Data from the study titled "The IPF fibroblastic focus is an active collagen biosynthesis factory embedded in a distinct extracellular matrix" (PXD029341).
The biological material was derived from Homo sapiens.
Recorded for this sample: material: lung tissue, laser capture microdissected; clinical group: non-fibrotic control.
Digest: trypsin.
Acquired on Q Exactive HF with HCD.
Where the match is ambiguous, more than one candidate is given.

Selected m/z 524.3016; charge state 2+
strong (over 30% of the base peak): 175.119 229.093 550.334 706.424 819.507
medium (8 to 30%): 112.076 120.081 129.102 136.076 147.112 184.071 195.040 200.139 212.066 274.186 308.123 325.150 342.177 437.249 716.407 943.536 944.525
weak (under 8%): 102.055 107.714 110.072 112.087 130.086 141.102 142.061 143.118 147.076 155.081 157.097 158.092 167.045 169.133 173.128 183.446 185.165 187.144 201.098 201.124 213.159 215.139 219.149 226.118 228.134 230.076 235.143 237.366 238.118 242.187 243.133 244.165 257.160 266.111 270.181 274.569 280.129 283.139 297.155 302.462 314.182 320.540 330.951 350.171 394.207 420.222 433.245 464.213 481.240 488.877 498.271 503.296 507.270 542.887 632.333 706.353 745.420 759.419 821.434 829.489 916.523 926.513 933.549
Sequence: NNIK[Formyl]LYVR, 90%
Elemental formula: C47H78N14O13; Error: +1.3 ppm; Share of listed intensity explained: 58%; Bond coverage: 7 of 7; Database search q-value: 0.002; Neutral mass: 1046.589 Da
Fragment matches: 175.119 -> y1, 274.186 -> y2, 437.249 -> y3, 550.334 -> y4, 706.424 -> y5, 819.507 -> y6, 933.549 -> y7, 229.093 -> b2, 342.177 -> b3, 498.271 -> b4, 158.092 -> y1-17, 257.160 -> y2-17, 420.222 -> y3-17, 916.523 -> y7-17, 212.066 -> b2-17, 325.150 -> b3-17, 481.240 -> b4-17, 201.098 -> a2, 314.182 -> a3, 200.139 -> NI-28 internal, 228.134 -> NI internal, 242.187 -> IK[Formyl]-28 internal, 270.181 -> IK[Formyl] internal, 433.245 -> K[Formyl]LY internal, 112.087 -> imm(R-17), 136.076 -> imm(Y)